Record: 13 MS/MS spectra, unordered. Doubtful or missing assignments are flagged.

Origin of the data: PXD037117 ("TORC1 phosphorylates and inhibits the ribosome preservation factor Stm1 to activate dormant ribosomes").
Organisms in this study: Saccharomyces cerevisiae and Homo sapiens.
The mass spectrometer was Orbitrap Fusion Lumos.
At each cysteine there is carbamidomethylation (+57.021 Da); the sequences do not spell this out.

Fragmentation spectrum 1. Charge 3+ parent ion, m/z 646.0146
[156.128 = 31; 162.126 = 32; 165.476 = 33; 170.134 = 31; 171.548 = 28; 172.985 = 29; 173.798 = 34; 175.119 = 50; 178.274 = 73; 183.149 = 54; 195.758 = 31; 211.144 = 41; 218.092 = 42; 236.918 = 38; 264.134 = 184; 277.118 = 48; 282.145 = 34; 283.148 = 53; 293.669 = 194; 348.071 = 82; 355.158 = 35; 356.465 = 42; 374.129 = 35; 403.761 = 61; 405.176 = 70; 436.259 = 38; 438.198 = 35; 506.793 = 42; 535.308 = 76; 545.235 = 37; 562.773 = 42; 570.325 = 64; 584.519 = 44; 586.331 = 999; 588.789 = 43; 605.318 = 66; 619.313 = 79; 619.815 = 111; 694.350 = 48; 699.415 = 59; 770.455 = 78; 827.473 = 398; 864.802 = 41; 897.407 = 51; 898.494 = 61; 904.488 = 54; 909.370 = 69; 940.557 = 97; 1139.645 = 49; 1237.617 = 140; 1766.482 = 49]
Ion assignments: -
Ranking: not identified
Precursor neutral mass: 1935.022 Da

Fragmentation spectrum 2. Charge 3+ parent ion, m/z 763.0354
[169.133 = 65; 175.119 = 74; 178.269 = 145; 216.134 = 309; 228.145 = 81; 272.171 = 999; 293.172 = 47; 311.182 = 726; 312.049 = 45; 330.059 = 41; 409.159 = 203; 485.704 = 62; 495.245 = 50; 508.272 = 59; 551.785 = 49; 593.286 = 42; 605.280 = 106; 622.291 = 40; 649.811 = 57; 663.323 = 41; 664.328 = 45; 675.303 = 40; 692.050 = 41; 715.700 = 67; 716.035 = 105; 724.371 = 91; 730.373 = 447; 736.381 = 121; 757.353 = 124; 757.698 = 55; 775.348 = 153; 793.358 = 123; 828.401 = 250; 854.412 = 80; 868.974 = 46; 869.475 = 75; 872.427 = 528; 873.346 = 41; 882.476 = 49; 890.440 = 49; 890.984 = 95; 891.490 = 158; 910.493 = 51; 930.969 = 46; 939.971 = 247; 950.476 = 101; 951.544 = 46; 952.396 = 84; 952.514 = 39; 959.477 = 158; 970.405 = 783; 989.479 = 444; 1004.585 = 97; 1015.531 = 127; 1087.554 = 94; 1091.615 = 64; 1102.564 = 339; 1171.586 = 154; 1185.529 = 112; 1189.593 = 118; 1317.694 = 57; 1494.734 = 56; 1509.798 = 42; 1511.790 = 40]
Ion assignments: 175.119 y1 | 216.134 int. SK | 228.145 b2 | 272.171 y2 | 311.182 b3-H3PO4 | 409.159 b3 | 485.704 y8++ | 495.245 b9++ | 551.785 b10++ | 605.280 b5 | 649.811 y11++ | 730.373 prec-H3PO4+++ | 757.353 prec-NH3+++ | 757.698 prec-NH3+++ 13C | 775.348 b7-H2O | 793.358 b7 | 868.974 b17-H3PO4++ | 869.475 b17-H3PO4++ 13C | 873.346 y7 | 890.984 y17-H3PO4++ | 891.490 y17-H3PO4++ 13C | 930.969 y17-H2O++ | 939.971 y17++ | 952.396 y8-H2O | 959.477 b18-H3PO4++ | 970.405 y8 | 989.479 b9 | 1004.585 b10-H3PO4 | 1087.554 y10-H3PO4 | 1091.615 b11-H3PO4 | 1102.564 b10 | 1171.586 b11-H2O | 1185.529 y10 | 1189.593 b11 | 1317.694 b12 | 1494.734 y13
Ranking:
#1 RAT(+79.97)PVSTPVISKPSMTTT(+79.97)PR (moderate)
#2 RAT(+79.97)PVSTPVISKPSMT(+79.97)TTPR (very weak)
#3 RAT(+79.97)PVSTPVISKPSMTT(+79.97)TPR (very weak)
#4 RAT(+79.97)PVSTPVISKPS(+79.97)MTTTPR (very weak)
The site of the modification is ambiguous.
Precursor neutral mass: 2286.084 Da

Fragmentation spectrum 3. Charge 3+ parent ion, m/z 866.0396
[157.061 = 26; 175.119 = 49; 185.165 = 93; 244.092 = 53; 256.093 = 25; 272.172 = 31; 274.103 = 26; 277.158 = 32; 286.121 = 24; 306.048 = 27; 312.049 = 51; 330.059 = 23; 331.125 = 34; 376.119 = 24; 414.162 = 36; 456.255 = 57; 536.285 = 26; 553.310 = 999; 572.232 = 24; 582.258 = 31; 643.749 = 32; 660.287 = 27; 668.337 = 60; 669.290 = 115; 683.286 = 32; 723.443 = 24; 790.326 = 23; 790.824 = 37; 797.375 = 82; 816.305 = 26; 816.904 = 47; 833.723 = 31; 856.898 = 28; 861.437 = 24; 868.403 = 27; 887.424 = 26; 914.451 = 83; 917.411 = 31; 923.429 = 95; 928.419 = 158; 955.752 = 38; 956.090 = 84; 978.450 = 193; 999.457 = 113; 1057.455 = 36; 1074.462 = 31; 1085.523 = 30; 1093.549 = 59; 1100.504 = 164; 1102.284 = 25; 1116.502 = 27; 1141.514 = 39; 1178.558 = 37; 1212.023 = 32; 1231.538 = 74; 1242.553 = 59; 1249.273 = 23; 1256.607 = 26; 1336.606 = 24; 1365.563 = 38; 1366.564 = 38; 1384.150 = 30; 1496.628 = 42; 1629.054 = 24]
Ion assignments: 157.061 b2-H2O | 175.119 y1 | 244.092 b3-H2O | 272.172 y2 | 277.158 y5++ | 331.125 b4-H2O | 376.119 int. MED | 456.255 y4 | 536.285 y5-NH3 | 553.310 y5 | 668.337 y6 | 683.286 b13++ | 790.326 b15-H2O++ | 790.824 b15-NH3++ | 797.375 y7 | 928.419 y8 | 999.457 y9 | 1057.455 b11-H3PO4 | 1100.504 y10 | 1231.538 y11 | 1365.563 b13 | 1366.564 b13 13C | 1496.628 b14
Ranking:
#1 SSSSTSLNSHS(+79.97)PLMTAMEDPPSPR (very weak)
#2 SS(+79.97)SSTSLNSHSPLMTAMEDPPSPR (very weak)
#3 S(+79.97)SSSTSLNSHSPLMTAMEDPPSPR (very weak)
#4 SSS(+79.97)STSLNSHSPLMTAMEDPPSPR (very weak)
The site of the modification is ambiguous.
Precursor neutral mass: 2595.097 Da

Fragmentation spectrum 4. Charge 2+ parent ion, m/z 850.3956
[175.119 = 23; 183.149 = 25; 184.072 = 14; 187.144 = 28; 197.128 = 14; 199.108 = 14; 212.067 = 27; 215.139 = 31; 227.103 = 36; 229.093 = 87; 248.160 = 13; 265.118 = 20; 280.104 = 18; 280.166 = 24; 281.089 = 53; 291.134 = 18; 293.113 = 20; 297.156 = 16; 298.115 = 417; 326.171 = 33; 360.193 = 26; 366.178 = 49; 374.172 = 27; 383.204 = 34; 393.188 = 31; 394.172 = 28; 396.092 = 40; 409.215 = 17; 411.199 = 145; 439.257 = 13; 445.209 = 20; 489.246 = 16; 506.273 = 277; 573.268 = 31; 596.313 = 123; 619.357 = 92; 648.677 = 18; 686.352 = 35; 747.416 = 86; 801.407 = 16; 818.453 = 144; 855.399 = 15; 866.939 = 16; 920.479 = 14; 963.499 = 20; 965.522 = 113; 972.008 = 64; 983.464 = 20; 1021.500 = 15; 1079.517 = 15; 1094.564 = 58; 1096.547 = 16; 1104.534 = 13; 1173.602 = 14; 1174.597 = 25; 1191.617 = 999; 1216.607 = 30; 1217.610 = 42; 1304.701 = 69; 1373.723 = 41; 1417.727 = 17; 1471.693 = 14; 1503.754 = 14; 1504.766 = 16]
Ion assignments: 175.119 y1 | 199.108 int. PE-CO | 212.067 b2-NH3 | 227.103 int. PE | 229.093 b2 | 281.089 int. S(+79.97)L | 298.115 b3-H3PO4 | 374.172 int. PEF | 396.092 b3 | 409.215 y3 | 411.199 b4-H3PO4 | 445.209 int. PEFA | 489.246 y4-NH3 | 506.273 y4 | 573.268 int. PEFAQ | 596.313 y10++ | 619.357 y5 | 686.352 int. PEFAQL | 747.416 y6 | 801.407 prec-H3PO4++ | 818.453 y7 | 855.399 b8-H3PO4 | 965.522 y8 | 983.464 b9-H3PO4 | 1094.564 y9 | 1096.547 b10-H3PO4 | 1173.602 y10-H2O | 1174.597 y10-NH3 | 1191.617 y10 | 1304.701 y11 | 1373.723 y12-H3PO4 | 1471.693 y12
Ranking:
#1 NNS(+79.97)LPEFAQLPSFR (very strong)
Calculated mass: 1698.7767 Da
Share of listed intensity explained: 81%
Precursor neutral mass: 1698.777 Da

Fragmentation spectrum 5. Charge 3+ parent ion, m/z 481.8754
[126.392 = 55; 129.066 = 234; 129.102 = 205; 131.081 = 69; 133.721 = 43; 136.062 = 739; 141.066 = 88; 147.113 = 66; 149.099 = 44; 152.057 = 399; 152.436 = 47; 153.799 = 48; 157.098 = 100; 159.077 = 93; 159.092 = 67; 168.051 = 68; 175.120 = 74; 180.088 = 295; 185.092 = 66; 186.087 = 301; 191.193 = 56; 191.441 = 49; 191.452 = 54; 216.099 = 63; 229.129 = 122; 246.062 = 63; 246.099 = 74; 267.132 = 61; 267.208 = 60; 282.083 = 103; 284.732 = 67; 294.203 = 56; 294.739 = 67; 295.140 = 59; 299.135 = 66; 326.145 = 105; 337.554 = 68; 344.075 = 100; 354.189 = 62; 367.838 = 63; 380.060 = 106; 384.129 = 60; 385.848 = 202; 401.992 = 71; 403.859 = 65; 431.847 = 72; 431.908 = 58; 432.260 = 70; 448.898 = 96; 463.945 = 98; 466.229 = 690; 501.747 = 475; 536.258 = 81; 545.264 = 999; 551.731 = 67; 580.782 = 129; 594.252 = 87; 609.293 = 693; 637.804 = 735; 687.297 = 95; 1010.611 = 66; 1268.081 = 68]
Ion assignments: 129.066 b2 | 131.081 int. AS-CO | 141.066 int. AS-H2O | 159.077 int. AS | 159.092 immonium W | 175.120 y1 | 186.087 b3 | 216.099 int. GAS | 326.145 b5-H2O | 466.229 y9-H3PO4++ | 501.747 y10-H3PO4++ | 545.264 y11-H3PO4++ | 580.782 y12-H3PO4++ | 594.252 y11++ | 609.293 y13-H3PO4++ | 637.804 y14-H3PO4++
Ranking:
#1 AGGASAGGWGSSRS(+79.97)R (very weak)
#2 AGGASAGGWGSS(+79.97)RSR (very weak)
#3 AGGASAGGWGS(+79.97)SRSR (very weak)
The site of the modification is ambiguous.
Precursor neutral mass: 1442.604 Da

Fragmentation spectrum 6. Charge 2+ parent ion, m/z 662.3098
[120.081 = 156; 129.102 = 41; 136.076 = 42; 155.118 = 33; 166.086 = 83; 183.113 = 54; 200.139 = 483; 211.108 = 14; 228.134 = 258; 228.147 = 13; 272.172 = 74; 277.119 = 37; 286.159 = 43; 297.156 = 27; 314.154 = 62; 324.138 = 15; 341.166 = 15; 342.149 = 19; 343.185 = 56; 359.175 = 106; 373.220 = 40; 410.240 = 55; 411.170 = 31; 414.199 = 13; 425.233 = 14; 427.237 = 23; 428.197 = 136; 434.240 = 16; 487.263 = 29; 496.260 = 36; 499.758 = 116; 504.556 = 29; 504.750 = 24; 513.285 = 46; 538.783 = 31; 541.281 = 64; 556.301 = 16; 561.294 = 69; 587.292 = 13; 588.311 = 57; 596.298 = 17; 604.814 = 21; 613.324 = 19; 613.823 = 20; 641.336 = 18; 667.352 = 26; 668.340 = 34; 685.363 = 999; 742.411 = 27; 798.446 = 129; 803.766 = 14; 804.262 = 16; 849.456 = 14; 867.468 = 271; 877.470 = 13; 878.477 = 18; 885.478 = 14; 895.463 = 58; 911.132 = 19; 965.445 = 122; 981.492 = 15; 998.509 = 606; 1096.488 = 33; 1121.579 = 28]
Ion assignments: 200.139 a2 | 211.108 b2-NH3 | 228.134 b2 | 272.172 y2 | 341.166 b3-H2O | 342.149 b3-NH3 | 343.185 y6++ | 359.175 b3 | 373.220 y3 | 414.199 int. PTNT | 428.197 b4-H3PO4 | 434.240 y8-H3PO4++ | 487.263 y4 | 499.758 y9-H3PO4++ | 541.281 b5-H3PO4 | 556.301 y10-H3PO4++ | 588.311 y5 | 613.324 prec-H3PO4++ | 613.823 prec-H3PO4++ 13C | 667.352 y6-H2O | 668.340 y6-NH3 | 685.363 y6 | 798.446 y7 | 867.468 y8-H3PO4 | 965.445 y8 | 998.509 y9-H3PO4 | 1096.488 y9
Ranking:
#1 NLMS(+79.97)LPTNTPR (very strong)
Calculated mass: 1322.6054 Da
Share of listed intensity explained: 75%
Precursor neutral mass: 1322.605 Da

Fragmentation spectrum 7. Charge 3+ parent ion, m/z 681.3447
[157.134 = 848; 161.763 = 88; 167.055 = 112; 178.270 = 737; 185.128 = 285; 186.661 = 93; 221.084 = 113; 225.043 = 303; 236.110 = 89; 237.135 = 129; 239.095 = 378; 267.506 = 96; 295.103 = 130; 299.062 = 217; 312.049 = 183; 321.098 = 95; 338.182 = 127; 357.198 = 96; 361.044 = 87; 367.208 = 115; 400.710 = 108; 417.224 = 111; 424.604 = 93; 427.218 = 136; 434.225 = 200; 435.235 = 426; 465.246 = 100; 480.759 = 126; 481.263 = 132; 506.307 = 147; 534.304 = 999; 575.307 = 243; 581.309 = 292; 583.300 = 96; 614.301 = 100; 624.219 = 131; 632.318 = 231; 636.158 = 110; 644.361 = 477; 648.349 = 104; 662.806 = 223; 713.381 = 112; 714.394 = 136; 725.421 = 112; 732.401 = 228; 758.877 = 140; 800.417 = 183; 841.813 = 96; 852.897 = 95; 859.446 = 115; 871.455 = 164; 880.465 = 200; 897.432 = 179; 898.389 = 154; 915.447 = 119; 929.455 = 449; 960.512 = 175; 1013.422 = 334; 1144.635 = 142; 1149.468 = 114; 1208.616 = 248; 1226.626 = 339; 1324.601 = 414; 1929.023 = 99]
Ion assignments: -
Ranking: no confident match
Precursor neutral mass: 2041.012 Da

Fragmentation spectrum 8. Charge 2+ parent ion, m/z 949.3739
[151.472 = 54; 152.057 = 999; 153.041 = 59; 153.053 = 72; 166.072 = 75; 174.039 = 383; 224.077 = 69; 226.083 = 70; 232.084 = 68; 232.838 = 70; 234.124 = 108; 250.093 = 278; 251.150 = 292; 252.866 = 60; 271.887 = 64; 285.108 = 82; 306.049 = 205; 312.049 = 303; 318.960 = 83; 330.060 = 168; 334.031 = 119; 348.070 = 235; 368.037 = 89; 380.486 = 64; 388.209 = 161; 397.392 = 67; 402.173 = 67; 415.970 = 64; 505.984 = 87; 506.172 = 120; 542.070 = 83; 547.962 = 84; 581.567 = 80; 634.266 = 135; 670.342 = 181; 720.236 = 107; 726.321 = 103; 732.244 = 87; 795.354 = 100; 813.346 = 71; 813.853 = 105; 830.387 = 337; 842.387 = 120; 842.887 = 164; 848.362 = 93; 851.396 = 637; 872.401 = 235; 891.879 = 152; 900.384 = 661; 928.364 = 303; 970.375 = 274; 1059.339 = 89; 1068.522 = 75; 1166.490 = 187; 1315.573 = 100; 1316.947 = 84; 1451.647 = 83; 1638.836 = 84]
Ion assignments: -
Ranking: no confident match
Precursor neutral mass: 1896.733 Da

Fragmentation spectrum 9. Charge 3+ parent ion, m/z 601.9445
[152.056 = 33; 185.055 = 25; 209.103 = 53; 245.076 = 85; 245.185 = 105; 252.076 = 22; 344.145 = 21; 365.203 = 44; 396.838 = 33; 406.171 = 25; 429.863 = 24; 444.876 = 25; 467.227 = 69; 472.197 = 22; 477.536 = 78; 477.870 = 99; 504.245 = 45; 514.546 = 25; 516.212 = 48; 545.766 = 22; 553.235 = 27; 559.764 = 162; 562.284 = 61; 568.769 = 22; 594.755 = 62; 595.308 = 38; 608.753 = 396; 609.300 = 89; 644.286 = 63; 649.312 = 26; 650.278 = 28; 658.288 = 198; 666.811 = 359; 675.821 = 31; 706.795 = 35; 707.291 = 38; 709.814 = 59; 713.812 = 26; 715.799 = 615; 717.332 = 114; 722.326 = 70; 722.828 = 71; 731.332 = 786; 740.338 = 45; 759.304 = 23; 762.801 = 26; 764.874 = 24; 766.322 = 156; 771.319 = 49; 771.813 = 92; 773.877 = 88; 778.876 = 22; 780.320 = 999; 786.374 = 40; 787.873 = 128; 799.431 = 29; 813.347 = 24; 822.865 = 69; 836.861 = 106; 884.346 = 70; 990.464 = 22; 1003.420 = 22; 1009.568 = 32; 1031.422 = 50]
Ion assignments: 209.103 b2 | 245.076 int. DE | 245.185 y2 | 344.145 int. VDE | 365.203 b3 | 467.227 b8-H3PO4++ | 472.197 int. QVDE | 516.212 b8++ | 559.764 b10-H3PO4++ | 562.284 b5-H3PO4 | 608.753 b10++ | 609.300 b11-H3PO4++ | 649.312 b6-H3PO4 | 658.288 b11++ | 666.811 b12-H3PO4++ | 706.795 b12-H2O++ | 707.291 b12-NH3++ | 715.799 b12++ | 731.332 b13-H3PO4++ | 771.319 b13-H2O++ | 771.813 b13-NH3++ | 780.320 b13++ | 786.374 b7-H3PO4 | 787.873 b14-H3PO4++ | 836.861 b14++ | 884.346 b7 | 990.464 b9-H3PO4 | 1003.420 a8 | 1031.422 b8
Ranking:
#1 AHRQS(+79.97)SHFGQVDEII (moderate)
#2 AHRQSS(+79.97)HFGQVDEII (very weak)
The site of the modification is ambiguous.
Precursor neutral mass: 1802.812 Da

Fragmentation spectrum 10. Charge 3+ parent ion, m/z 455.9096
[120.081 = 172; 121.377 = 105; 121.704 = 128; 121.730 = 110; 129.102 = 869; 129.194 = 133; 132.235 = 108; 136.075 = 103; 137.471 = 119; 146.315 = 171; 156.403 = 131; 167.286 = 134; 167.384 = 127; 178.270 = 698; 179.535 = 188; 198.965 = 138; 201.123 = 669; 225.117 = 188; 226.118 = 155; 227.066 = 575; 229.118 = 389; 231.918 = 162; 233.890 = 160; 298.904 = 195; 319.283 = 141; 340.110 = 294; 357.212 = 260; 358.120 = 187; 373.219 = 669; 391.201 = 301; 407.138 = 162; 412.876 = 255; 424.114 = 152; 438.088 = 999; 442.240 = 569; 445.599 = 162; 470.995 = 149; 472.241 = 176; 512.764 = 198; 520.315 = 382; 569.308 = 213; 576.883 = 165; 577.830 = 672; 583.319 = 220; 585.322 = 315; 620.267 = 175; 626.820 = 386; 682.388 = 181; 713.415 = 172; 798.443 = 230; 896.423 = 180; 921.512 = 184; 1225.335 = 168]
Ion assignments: 201.123 a2 | 229.118 b2 | 357.212 int. DLK | 373.219 y3 | 391.201 y6++ | 442.240 y4-H3PO4 | 472.241 int. DLKD | 512.764 y8++ | 520.315 y9-H3PO4++ | 569.308 y9++ | 577.830 y10-H3PO4++ | 585.322 b5 | 626.820 y10++ | 798.443 y7-H3PO4 | 896.423 y7
Ranking:
#1 IDLKDIKS(+79.97)PTR (very strong)
Calculated mass: 1364.7065 Da
Share of listed intensity explained: 39%
Precursor neutral mass: 1364.707 Da

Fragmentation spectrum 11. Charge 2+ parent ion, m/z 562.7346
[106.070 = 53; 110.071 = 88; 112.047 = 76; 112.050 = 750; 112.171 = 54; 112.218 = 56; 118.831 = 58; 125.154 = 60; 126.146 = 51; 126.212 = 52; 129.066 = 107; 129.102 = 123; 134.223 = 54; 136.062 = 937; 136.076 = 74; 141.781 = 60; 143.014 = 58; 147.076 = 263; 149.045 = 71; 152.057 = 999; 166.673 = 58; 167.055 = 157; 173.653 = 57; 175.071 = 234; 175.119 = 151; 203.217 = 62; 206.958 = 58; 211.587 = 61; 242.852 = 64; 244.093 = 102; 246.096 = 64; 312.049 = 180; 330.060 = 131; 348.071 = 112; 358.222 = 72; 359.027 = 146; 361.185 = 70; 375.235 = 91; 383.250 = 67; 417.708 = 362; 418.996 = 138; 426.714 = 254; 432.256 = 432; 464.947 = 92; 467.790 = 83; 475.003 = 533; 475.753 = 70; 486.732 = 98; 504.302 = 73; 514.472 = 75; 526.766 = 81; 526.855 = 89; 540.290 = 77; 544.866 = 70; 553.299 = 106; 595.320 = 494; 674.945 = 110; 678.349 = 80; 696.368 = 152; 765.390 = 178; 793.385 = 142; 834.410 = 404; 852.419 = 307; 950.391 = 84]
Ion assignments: 136.076 immonium Y | 147.076 a2 | 175.071 b2 | 175.119 y1 | 244.093 b3-H2O | 375.235 y3 | 426.714 y8-H3PO4++ | 432.256 y4 | 595.320 y5 | 696.368 y6 | 765.390 y7-H3PO4 | 852.419 y8-H3PO4 | 950.391 y8
Ranking:
#1 SSSS(+79.97)TYGSIR (moderate)
#2 SSS(+79.97)STYGSIR (very weak)
The site of the modification is ambiguous.
Precursor neutral mass: 1123.455 Da

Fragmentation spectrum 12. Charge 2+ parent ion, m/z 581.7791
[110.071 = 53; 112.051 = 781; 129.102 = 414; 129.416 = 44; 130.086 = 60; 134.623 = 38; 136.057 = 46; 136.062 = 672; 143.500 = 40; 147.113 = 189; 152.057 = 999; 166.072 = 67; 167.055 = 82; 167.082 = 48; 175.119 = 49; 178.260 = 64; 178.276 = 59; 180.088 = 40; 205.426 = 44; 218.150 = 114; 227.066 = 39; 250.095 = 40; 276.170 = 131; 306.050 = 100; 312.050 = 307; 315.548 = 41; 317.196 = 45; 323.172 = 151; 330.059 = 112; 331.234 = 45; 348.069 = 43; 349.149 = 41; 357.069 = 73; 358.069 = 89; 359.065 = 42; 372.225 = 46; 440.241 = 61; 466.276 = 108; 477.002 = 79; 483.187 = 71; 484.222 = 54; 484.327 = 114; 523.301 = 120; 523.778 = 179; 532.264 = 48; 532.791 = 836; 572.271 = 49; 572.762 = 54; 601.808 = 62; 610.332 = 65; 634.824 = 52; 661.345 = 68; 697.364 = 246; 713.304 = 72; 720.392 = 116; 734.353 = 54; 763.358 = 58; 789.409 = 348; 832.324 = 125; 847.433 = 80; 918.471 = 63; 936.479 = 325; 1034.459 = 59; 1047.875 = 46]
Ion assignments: 129.102 y1-H2O | 130.086 y1-NH3 | 147.113 y1 | 218.150 y2 | 276.170 b2 | 331.234 y3 | 532.791 prec-H3PO4++ | 720.392 y7 | 734.353 b7-H3PO4 | 789.409 y8-H3PO4 | 832.324 b7 | 847.433 b8-H3PO4 | 918.471 b9-H3PO4 | 936.479 y9-H3PO4 | 1034.459 y9
Ranking:
#1 KFS(+79.97)SSTNLAK (moderate)
#2 KFSS(+79.97)STNLAK (very weak)
#3 KFSSS(+79.97)TNLAK (very weak)
The site of the modification is ambiguous.
Precursor neutral mass: 1161.544 Da

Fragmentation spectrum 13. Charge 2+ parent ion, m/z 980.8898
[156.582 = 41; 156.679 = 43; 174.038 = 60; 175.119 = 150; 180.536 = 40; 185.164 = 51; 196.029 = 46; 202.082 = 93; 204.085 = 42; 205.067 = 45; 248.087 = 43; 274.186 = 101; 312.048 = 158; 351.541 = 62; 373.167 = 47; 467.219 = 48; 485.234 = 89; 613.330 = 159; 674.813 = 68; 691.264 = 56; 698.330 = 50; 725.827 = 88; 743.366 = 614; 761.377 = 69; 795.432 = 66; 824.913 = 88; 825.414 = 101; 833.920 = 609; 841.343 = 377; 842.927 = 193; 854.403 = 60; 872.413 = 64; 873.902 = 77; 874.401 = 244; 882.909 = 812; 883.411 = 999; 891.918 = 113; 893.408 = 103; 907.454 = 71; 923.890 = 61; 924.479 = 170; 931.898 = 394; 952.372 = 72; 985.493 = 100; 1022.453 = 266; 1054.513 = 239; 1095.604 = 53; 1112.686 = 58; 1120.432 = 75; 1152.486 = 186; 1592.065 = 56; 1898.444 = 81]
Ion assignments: 175.119 y1 | 202.082 b2 | 274.186 y2 | 485.234 b5-H3PO4 | 613.330 b6-H3PO4 | 743.366 y7-H3PO4 | 841.343 y7 | 872.413 y8-H3PO4 | 893.408 b8-H3PO4 | 931.898 prec-H3PO4++ | 952.372 y8-H2O | 985.493 y9-H3PO4 | 1022.453 b9-H3PO4 | 1120.432 b9 | 1152.486 y10-H3PO4
Ranking:
#1 SNIS(+79.97)TKS(+79.97)LEPSSES(+79.97)VR (very weak)
#2 SNIS(+79.97)TKS(+79.97)LEPSS(+79.97)ESVR (very weak)
#3 S(+79.97)NISTKS(+79.97)LEPSSES(+79.97)VR (very weak)
#4 SNIST(+79.97)KS(+79.97)LEPSSES(+79.97)VR (very weak)
The site of the modification is ambiguous.
Precursor neutral mass: 1959.765 Da